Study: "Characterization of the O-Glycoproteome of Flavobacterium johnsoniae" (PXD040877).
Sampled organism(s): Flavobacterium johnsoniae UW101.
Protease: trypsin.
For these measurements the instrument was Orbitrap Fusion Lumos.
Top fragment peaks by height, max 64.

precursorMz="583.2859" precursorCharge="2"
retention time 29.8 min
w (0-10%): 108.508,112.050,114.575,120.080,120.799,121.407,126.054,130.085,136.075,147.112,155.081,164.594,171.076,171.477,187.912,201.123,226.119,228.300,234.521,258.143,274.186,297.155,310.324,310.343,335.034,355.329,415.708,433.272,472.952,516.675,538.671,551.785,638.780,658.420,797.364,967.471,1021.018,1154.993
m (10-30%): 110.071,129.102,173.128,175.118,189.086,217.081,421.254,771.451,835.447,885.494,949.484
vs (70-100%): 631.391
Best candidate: SENGM[+15.9949]PIFVR
Match confidence: 99%
Lower-ranked matches: none found
Formula: C50H80N14O16S
Error: -2.1 ppm
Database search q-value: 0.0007
From protein: Heavy metal efflux pump, CzcA family (Fjoh_4482, A5FBD3)
Position in protein: 247-256
Measured neutral mass: 1164.557 Da
Identified fragments:
175.12	y1 +R
274.19	y2 +V
421.25	y3 +F
631.39	y5 +PI
835.45	y7 +GM[+15.9949]
949.48	y8 +N
217.08	b2 +SE
771.45	y7-CH4SO
885.49	y8-CH4SO
189.09	a2
120.08	imm. F